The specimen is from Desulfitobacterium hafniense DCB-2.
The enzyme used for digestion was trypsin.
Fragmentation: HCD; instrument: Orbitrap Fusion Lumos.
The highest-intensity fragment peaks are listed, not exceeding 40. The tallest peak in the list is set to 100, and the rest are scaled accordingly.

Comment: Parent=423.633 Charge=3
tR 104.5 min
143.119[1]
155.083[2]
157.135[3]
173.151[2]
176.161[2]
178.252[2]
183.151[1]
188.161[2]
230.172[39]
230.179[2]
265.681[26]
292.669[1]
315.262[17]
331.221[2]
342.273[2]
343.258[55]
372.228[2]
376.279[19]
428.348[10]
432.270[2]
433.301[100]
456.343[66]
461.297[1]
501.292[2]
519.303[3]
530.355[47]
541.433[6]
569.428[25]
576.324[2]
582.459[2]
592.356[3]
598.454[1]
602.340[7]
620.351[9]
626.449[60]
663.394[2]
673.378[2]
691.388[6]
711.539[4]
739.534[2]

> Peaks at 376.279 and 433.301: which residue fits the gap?
The peaks are 57.022 apart, matching glycine (G) with residue mass 57.021.

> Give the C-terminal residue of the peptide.
K, that is, lysine.

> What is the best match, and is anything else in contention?
[TMT6plex]-LLIGIPGK[TMT6plex]
Match confidence: very high, 99%

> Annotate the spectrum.
433.301 (y2); 456.343 (b2); 626.449 (b4); 343.258 (b1); 530.355 (y3); 230.172 (cleaved tag); 265.681 (y3²⁺); 569.428 (b3); 376.279 (y1); 315.262 (a1); 428.348 (a2); 541.433 (a3); 711.539 (a5); 155.083 (internal PG); 739.534 (b5); 598.454 (a4)

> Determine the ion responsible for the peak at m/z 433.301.
The peak at m/z 433.301 is the ion y2, which here means the last 2 residues (GK), charge 1+.

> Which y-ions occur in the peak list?
y1, y2 and y3.